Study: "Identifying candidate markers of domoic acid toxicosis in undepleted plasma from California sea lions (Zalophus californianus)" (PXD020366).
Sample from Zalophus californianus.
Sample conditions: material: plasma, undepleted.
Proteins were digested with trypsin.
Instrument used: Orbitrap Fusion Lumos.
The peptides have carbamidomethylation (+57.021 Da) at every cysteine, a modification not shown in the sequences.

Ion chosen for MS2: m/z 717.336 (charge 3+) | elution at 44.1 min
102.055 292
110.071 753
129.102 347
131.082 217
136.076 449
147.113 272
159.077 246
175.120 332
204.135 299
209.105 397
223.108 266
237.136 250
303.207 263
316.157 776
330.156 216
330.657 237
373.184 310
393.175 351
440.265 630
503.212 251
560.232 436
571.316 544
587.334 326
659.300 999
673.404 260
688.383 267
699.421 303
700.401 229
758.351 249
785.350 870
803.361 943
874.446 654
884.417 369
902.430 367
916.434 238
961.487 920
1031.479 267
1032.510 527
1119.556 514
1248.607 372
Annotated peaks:
- 102.055: E immonium
- 110.071: H immonium
- 129.102: y1-H2O
- 131.082: internal SA-CO
- 147.113: y1
- 159.077: internal SA
- 204.135: y2
- 209.105: b2
- 237.136: internal HV
- 303.207: y3
- 330.156: b6++
- 393.175: b8-H2O++
- 440.265: y4
- 503.212: b4
- 560.232: b5
- 587.334: y5
- 659.300: b6
- 688.383: y6
- 785.350: b8-H2O
- 803.361: b8
- 874.446: y8
- 884.417: b9-H2O
- 902.430: b9
- 961.487: y9
- 1031.479: b10
- 1032.510: y10
- 1119.556: y11
- 1248.607: y12
Peptide: HAFM[Oxidation]GVGSVESASGETFHVGK
Confidence in the match: confident, 99%
Modifications: oxidation on M4; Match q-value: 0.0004; Source protein: Alpha-2-HS-glycoprotein (AHSG, A0A6J2CBX7); Position in protein: 315-335; Neutral mass: 2148.986 Da